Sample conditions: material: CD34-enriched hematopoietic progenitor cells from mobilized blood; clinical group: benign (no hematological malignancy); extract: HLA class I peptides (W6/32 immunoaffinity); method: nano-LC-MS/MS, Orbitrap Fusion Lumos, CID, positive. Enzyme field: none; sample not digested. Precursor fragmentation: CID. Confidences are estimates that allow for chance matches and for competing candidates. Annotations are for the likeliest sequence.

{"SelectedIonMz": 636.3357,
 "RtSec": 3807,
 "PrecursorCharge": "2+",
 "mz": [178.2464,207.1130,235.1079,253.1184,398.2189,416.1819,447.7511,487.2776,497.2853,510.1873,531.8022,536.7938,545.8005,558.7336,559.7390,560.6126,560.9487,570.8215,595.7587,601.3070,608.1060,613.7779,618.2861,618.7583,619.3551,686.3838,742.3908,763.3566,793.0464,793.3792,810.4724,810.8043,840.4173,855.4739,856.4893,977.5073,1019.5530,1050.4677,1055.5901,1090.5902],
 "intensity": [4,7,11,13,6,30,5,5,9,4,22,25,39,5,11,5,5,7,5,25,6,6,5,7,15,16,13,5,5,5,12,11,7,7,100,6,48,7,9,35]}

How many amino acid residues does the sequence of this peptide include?
The peptide is 11 residues long.

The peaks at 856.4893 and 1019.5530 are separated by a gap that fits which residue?
The gap amounts to 163.0637; the matching residue is tyrosine (Y) at residue mass 163.0633.

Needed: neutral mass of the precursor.
With 1.00728 as the proton mass, (m/z − 1.00728) × 2 = 1270.657 Da.

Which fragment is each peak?
235.11 -> y2-H2O; 253.12 -> y2; 416.18 -> y3; 536.79 -> b10-H2O²⁺; 545.80 -> b10²⁺; 686.38 -> b6; 742.39 -> y6; 855.47 -> y7; 856.49 -> b8; 1019.55 -> b9; 1055.59 -> y9; 1090.59 -> b10

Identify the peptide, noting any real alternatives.
SESLLRGIYAY
Probability: 99%